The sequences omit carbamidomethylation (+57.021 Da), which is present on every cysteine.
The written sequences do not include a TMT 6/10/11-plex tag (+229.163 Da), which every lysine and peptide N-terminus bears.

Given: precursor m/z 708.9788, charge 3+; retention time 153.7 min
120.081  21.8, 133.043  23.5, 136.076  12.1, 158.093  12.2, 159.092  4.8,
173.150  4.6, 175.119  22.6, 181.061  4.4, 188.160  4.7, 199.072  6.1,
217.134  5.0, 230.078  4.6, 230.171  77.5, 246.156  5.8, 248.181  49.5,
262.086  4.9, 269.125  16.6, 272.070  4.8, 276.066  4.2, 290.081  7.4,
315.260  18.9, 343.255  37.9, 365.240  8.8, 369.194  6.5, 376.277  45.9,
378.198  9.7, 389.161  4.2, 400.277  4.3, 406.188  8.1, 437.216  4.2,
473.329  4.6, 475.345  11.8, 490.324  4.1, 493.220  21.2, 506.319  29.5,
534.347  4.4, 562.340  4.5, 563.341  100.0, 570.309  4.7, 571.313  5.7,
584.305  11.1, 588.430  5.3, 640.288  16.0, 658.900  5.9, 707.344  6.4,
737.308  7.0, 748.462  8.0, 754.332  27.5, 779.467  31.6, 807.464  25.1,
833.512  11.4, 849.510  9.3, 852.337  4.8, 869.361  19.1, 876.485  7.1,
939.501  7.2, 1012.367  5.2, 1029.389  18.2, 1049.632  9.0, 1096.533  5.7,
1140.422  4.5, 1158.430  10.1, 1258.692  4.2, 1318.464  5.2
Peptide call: IYGPFCECDNFSCAR, very strong
Molecular formula: C88[13C]4H134N23[15N]O28S3
Monoisotopic mass: 2123.9066 Da
Precursor mass error: +3.7 ppm
Intensity explained: 67%
Cleavages seen: 13 of 14
Residues whose order the peaks leave open: P4-F5
Labelled peaks: y1 (175.119); y2 (246.156); y3 (406.188); y4 (493.220); y5 (640.288); y6 (754.332); y7 (869.361); y8 (1029.389); y9 (1158.430); y10 (1318.464); b1 (343.255); b2 (506.319); b3 (563.341); b5 (807.464); b7 (1096.533); y1-NH3 (158.093); y3-NH3 (389.161); y6-NH3 (737.308); y7-NH3 (852.337); y8-NH3 (1012.367); y9-H2O (1140.422); a1 (315.260); a5 (779.467); int(DN) (230.078); int(CE-CO) (262.086); int(CE-H2O) (272.070); int(CD) (276.066); int(CE) (290.081); immonium F (120.081); immonium C(cam) (133.043); immonium Y (136.076); whole tag (230.171)

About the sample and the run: The biological material was derived from Homo sapiens. Proteolysis: trypsin. Spectra were acquired by HCD fragmentation; the instrument was Q Exactive.